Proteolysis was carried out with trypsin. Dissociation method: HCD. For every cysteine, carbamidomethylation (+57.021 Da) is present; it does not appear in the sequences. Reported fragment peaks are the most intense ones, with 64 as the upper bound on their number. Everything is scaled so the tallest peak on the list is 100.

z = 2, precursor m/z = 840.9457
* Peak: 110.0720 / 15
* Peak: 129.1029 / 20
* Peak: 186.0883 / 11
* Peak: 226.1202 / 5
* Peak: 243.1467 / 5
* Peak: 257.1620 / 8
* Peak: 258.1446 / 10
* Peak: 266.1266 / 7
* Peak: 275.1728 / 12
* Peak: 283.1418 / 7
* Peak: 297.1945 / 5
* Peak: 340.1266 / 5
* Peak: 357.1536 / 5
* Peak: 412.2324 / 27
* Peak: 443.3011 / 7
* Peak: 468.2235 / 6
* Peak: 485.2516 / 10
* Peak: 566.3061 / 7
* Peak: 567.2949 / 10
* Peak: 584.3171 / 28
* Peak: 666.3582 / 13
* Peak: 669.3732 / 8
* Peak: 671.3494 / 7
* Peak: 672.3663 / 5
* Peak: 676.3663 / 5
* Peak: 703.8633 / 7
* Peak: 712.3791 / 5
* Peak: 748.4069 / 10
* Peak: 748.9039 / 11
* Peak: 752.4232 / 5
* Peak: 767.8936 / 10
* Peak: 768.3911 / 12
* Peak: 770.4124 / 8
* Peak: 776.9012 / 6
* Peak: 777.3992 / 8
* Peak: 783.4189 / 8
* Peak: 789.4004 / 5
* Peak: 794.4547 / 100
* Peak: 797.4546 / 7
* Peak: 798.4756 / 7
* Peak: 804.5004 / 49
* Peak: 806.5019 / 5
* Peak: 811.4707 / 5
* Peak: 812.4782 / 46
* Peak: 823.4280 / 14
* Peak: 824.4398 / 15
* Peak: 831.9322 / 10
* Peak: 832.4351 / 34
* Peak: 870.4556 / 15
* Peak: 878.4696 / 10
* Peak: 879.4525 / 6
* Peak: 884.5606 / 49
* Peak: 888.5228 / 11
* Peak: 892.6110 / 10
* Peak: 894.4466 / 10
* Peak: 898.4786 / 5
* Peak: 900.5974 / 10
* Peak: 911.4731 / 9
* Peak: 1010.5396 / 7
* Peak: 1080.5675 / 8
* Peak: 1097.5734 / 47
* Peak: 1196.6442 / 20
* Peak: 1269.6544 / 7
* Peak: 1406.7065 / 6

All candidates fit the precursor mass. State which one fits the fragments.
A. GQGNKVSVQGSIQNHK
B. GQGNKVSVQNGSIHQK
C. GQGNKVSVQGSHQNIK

Answer: B
The counts of b and y ions that match are 14 for A, 19 for B and 14 for C.

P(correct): 0.99
Fragment ions: 275.1728 is y2, 412.2324 is y3, 669.3732 is y6, 783.4189 is y7, 911.4731 is y8, 1010.5396 is y9, 1097.5734 is y10, 1196.6442 is y11, 748.4069 is y14(2+), 186.0883 is b2, 357.1536 is b4, 485.2516 is b5, 584.3171 is b6, 671.3494 is b7, 770.4124 is b8, 898.4786 is b9, 1269.6544 is b13, 703.8633 is b14(2+), 767.8936 is b15(2+), 129.1029 is y1-H2O, 257.1620 is y2-H2O, 258.1446 is y2-NH3, 894.4466 is y8-NH3, 340.1266 is b4-NH3, 468.2235 is b5-NH3, 566.3061 is b6-H2O, 567.2949 is b6-NH3, 832.4351 is prec-NH3(2+), 243.1467 is NK internal, 266.1266 is HQ internal, 110.0720 is imm(H), 748.9039 is y14(2+)+i, 768.3911 is b15(2+)+i